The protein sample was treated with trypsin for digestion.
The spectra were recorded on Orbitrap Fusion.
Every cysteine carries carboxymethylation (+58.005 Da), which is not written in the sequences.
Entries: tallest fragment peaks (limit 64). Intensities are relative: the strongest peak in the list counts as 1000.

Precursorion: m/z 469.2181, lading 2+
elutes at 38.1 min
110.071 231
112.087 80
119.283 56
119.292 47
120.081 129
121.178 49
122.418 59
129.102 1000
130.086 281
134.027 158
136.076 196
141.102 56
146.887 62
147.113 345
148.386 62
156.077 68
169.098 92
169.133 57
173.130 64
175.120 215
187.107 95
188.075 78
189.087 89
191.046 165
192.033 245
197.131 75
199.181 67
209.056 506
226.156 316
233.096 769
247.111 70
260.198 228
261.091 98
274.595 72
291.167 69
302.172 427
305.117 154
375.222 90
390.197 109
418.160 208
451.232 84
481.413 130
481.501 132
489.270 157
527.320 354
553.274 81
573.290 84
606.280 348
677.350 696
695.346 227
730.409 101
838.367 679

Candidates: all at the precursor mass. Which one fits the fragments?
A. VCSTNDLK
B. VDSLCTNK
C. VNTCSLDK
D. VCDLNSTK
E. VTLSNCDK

A, sequence VCSTNDLK. b and y ions matched: 7 for A, 2 for B, 3 for C, 4 for D and 2 for E.

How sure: 0.99
Marked peaks:
129.102,y1-H2O
130.086,y1-NH3
147.113,y1
233.096,a2
260.198,y2
261.091,b2
375.222,y3
418.160,internal STND
489.270,y4
573.290,y5-NH3
677.350,y6
838.367,y7